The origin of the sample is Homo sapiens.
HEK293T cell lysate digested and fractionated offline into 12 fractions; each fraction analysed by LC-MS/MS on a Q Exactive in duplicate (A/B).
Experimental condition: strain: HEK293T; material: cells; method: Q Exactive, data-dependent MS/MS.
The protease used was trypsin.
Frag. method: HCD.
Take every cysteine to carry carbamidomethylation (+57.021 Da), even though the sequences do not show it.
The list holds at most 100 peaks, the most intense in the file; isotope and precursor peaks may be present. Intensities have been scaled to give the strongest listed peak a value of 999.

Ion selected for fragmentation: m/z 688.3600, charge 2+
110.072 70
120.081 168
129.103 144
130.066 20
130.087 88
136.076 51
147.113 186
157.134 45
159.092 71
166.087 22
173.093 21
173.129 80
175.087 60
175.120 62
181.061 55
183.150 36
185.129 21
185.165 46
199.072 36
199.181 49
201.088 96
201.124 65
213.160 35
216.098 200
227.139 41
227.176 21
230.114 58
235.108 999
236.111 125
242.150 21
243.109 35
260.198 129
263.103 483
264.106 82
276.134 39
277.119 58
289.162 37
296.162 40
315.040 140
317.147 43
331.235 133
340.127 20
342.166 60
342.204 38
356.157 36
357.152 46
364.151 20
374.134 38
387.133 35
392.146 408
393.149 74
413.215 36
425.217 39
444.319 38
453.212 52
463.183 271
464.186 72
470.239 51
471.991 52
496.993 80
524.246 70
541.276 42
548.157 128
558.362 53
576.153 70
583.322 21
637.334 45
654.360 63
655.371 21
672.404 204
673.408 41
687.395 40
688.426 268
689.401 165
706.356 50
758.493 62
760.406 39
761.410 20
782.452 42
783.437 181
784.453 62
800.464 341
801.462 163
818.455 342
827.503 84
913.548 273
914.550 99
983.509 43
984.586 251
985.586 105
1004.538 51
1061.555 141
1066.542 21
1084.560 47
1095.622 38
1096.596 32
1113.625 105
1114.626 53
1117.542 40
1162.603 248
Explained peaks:
120.081 imm(F)
129.103 y1-H2O
130.087 y1-NH3
147.113 y1
157.134 internal AI-CO
173.093 internal EA-CO
185.129 internal AI
201.088 internal EA
235.108 a2
236.111 a2 13C
242.150 internal IQ
243.109 internal QN
260.198 y2
263.103 b2
264.106 b2 13C
277.119 internal FE
331.235 y3
357.152 internal QNN
364.151 a3
374.134 b3-H2O
392.146 b3
393.149 b3 13C
413.215 internal NNIA
444.319 y4
463.183 b4
464.186 b4 13C
470.239 internal IQNN
558.362 y5
672.404 y6
673.408 y6 13C
783.437 y7-NH3
800.464 y7
801.462 y7 13C
913.548 y8
914.550 y8 13C
984.586 y9
985.586 y9 13C
1095.622 y10-H2O
1096.596 y10-NH3
1113.625 y10
1114.626 y10 13C
Peptide call: DFEAIQNNIALK (90%)
PTMs: none; Calculated mass: 1374.7143 Da; Bonds covered: 10 of 11; Protein match: Protein cramped-like (CRAMP1, Q96RY5); Organism: Homo sapiens; Order not shown by the fragments: D1-F2